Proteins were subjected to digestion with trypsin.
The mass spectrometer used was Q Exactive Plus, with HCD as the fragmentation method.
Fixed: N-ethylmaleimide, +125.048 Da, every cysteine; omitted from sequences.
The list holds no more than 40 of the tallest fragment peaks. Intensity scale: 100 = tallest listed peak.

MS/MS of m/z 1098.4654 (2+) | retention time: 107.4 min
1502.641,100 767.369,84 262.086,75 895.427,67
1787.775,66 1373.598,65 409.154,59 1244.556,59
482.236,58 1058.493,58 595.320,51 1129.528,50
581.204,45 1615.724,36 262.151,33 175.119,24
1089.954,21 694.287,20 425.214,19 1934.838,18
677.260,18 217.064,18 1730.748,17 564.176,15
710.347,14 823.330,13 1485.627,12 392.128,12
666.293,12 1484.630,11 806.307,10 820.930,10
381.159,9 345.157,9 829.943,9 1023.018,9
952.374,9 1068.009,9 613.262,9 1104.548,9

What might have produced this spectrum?
M[Oxidation]NFGDIEEDAYQGDLGYSR
Probability correct: 0.99

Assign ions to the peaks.
| m/z | ion |
|---|---|
| 175.119 | y1 |
| 262.151 | y2 |
| 425.214 | y3 |
| 482.236 | y4 |
| 595.320 | y5 |
| 710.347 | y6 |
| 767.369 | y7 |
| 895.427 | y8 |
| 1058.493 | y9 |
| 1129.528 | y10 |
| 1244.556 | y11 |
| 1373.598 | y12 |
| 1502.641 | y13 |
| 1615.724 | y14 |
| 1730.748 | y15 |
| 1787.775 | y16 |
| 1934.838 | y17 |
| 262.086 | b2 |
| 409.154 | b3 |
| 581.204 | b5 |
| 694.287 | b6 |
| 823.330 | b7 |
| 952.374 | b8 |
| 1484.630 | y13-H2O |
| 1485.627 | y13-NH3 |
| 345.157 | b3-CH4SO |
| 392.128 | b3-NH3 |
| 564.176 | b5-NH3 |
| 677.260 | b6-NH3 |
| 806.307 | b7-NH3 |
| 381.159 | a3 |
| 666.293 | a6 |
| 1089.954 | p-NH3++ |

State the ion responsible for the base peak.
Ion: y13. m/z: 1502.641. Corresponds to the last 13 residues (EEDAYQGDLGYSR), charge 1+.

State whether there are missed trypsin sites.
No missed cleavages.

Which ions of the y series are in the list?
y1, y2, y3, y4, y5, y6, y7, y8, y9, y10, y11, y12, y13, y14, y15, y16 and y17.

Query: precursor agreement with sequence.
The calculated m/z equals 1098.4629; accordingly, the error equals +2.2 ppm.